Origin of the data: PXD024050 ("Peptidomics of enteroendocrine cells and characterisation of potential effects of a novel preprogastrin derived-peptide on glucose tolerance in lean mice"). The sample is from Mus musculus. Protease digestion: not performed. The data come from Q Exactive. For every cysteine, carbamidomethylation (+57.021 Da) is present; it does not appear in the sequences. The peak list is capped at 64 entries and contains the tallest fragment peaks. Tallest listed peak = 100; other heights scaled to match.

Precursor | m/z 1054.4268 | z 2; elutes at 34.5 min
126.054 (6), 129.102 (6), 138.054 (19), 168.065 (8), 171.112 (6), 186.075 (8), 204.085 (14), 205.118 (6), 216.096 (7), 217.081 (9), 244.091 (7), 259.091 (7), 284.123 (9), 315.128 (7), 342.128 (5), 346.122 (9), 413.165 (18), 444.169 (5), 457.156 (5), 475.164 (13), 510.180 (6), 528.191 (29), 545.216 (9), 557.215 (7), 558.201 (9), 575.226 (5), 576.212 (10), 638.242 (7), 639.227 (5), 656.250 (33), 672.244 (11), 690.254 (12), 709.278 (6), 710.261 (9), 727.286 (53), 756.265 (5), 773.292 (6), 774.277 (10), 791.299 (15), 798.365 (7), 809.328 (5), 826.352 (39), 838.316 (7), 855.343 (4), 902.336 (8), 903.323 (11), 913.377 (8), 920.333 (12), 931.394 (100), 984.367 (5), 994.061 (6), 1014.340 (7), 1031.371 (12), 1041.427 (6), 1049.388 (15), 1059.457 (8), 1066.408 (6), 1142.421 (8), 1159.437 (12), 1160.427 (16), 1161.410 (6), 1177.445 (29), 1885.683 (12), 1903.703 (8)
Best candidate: TDEETNTEEQPGEEDQAVS
Reliability: 0.99
Mods: none
Formula: C82H126N22O43
Residues the ladder does not order: T1-D2, P11-A17, V18-S19
Matched peaks: 171.112: internal-AV, 205.118: y2, 216.096: internal-TN, 217.081: b2, 244.091: internal-DQ, 259.091: internal-EE, 284.123: internal-PGE, 315.128: internal-DQA, 346.122: b3, 413.165: internal-PGEE, 444.169: internal-EDQA, 457.156: b4-H2O, 475.164: b4, 528.191: internal-PGEED, 558.201: b5-H2O, 576.212: b5, 656.250: internal-PGEEDQ, 672.244: b6-H2O, 690.254: b6, 773.292: b7-H2O, 774.277: b7-NH3, 791.299: b7, 902.336: b8-H2O, 903.323: b8-NH3, 913.377: y9-H2O, 920.333: b8, 931.394: y9, 1031.371: b9-H2O, 1049.388: b9, 1059.457: y10, 1159.437: b10-H2O, 1160.427: b10-NH3, 1177.445: b10, 1903.703: b17